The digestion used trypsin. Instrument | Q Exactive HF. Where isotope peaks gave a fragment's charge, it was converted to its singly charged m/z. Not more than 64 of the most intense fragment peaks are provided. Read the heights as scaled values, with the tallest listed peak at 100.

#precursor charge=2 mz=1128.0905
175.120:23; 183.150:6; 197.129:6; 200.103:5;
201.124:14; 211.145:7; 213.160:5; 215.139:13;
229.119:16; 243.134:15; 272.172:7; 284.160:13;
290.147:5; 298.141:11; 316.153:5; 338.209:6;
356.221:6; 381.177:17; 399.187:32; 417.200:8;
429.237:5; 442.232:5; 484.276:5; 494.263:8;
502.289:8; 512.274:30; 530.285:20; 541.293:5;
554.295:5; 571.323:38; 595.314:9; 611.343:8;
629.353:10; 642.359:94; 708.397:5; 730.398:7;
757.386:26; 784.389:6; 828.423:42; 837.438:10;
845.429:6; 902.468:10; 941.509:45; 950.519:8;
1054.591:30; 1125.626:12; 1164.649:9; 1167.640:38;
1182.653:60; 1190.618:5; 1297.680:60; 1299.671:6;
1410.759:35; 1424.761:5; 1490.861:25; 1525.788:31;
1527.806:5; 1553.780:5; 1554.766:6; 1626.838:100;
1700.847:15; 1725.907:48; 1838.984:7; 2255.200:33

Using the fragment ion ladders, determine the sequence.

The precursor ion (m/z 1128.0905, charge 2+) has a neutral mass of 2254.166 Da.

With water plus a proton (19.018) as the starting point, the y ladder from the C-terminus reads:
y1 175.120: +156.102 = R
y2 290.147: +115.027 = D
y? 571.323: +281.176 = an unresolved gap
y? 642.359: +71.036 = A
y? 757.386: +115.027 = D
y? 828.423: +71.037 = A
y? 941.509: +113.086 = L/I
y? 1054.591: +113.082 = L/I
y? 1125.626: +71.035 = A
y? 1182.653: +57.027 = G
y? 1297.680: +115.027 = D
y? 1410.759: +113.079 = L/I
y? 1525.788: +115.029 = D
y? 1626.838: +101.050 = T
y? 1725.907: +99.069 = V
y? 1838.984: +113.077 = L/I
MH+ minus the last y ion: 416.19 = an unresolved gap

b ladder, read from the N-terminal end, beginning with a proton (1.007):
b2 229.119: +228.112 = a gap that fits D + L/I, or E + V, or M + P (order open)
b3 316.153: +87.034 = S
b4 417.200: +101.047 = T
b5 530.285: +113.085 = L/I
b6 629.353: +99.068 = V
b7 730.398: +101.045 = T
b8 845.429: +115.031 = D

Sequence with mass gaps: [gap 228.112]STLVTDLDGALLADA[gap 281.176]DR. Any L could be I.

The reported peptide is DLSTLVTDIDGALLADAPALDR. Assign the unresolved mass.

DL weighs 228.111, for the gap of 228.112.
PAL weighs 281.174, for the gap of 281.176.
Its calculated mass is 2254.169 Da, and the precursor gives 2254.166.

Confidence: very high
Ions assigned:
1626.838 y16
642.359 y6
1297.680 y13
1182.653 y12
1725.907 y17
941.509 y9
828.423 y8
571.323 y5
1410.759 y14
399.187 b4-H2O
1525.788 y15
512.274 b5-H2O
1054.591 y10
757.386 y7
175.120 y1
530.285 b5
229.119 b2
201.124 a2
215.139 int. TL
1125.626 y11
298.141 b3-H2O
629.353 b6
1164.649 y12-H2O
417.200 b4
611.343 b6-H2O
502.289 a5
1838.984 y18
730.398 b7
197.129 int. TL-H2O
845.429 b8
290.147 y2
213.160 int. LV
429.237 int. LVTD
316.153 b3
554.295 y5-NH3